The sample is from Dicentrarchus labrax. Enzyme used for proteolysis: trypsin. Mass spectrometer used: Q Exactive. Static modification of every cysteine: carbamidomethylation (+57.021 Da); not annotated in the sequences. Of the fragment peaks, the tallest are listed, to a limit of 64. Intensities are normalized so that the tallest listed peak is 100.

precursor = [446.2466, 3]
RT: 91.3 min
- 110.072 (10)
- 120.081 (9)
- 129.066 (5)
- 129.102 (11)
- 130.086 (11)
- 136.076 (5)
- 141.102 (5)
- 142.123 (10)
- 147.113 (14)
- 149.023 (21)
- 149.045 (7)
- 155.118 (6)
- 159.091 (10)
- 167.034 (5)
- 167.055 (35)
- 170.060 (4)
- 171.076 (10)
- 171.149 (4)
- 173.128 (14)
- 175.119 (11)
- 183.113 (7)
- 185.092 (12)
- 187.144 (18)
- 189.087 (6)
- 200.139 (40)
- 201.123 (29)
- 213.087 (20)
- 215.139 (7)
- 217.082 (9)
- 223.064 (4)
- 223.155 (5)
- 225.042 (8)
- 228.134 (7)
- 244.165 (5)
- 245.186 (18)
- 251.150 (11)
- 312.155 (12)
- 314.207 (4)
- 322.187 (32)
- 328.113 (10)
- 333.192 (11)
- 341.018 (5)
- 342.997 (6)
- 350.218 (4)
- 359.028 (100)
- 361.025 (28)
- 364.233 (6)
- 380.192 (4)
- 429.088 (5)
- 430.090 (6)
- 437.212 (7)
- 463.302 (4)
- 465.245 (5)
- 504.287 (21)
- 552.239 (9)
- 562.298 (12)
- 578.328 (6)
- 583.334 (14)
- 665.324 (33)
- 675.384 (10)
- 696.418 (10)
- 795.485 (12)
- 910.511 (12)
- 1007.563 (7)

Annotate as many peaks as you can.
y1 = 147.113 | y2 = 333.192 | y4 = 583.334 | y5 = 696.418 | y6 = 795.485 | y7 = 910.511 | y8 = 1007.563 | y8^2 = 504.287 | b2 = 215.139 | y1-H2O = 129.102 | y1-NH3 = 130.086 | b3-H2O = 312.155 | a2 = 187.144 | DPD internal = 328.113 | VLH internal = 350.218 | LHI internal = 364.233 | VLHI internal = 463.302 | DVLH internal = 465.245 | PDVLH internal = 562.298 | PDVLHI internal = 675.384 | immonium H = 110.072 | immonium W = 159.091

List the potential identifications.
ITDPDVLHIWK
Chance of being right: 99%

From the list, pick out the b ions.
b2.

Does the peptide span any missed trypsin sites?
No missed sites.

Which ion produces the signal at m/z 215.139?
The peak at m/z 215.139 is the ion b2, which here means the first 2 residues (IT), charge 1+.